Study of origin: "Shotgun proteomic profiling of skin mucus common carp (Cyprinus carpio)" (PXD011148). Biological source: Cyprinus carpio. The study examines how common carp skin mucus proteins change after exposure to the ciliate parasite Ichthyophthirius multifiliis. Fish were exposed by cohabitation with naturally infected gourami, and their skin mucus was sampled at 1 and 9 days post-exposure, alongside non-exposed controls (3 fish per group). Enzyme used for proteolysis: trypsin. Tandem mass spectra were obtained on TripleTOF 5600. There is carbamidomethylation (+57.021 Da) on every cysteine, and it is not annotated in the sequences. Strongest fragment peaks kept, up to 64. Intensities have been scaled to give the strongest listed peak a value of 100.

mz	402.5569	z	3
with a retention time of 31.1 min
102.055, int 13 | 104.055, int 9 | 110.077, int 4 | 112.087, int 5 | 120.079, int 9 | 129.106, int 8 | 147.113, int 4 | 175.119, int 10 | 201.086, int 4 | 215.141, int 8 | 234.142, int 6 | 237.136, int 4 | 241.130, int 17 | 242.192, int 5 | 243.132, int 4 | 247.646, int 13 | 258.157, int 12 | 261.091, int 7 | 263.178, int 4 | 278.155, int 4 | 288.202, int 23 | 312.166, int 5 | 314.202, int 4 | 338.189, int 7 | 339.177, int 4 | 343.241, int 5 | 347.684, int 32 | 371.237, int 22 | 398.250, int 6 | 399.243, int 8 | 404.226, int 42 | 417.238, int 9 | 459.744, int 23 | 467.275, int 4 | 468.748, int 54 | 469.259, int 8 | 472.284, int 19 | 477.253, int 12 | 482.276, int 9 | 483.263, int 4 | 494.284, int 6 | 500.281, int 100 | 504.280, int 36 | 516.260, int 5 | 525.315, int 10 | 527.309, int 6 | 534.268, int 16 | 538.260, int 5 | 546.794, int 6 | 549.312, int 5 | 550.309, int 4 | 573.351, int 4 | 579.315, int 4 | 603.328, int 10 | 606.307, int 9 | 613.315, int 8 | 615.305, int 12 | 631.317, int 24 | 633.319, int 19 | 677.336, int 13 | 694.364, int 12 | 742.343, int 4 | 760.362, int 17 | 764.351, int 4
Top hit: IKLSMESELR (0.99)
Mods: none
Elemental formula: C51H92N14O17S
Calculated monoisotopic mass: 1204.6486 Da
Precursor error: +0.3 ppm
Intensity explained: 21%
Precursor neutral mass: 1204.649 Da
Order taken from the database: K2-S4
Interpreted peaks: 504.280 y4, 288.202 y2, 633.319 y5, 102.055 Imm-E, 615.305 y5-H2O, 175.119 y1, 603.328 precursor(2+), 104.055 Imm-M, 417.238 y3, 399.243 y3-H2O, 546.794 y9(2+), 112.087 Imm-R-NH3, 764.351 y6, 573.351 b5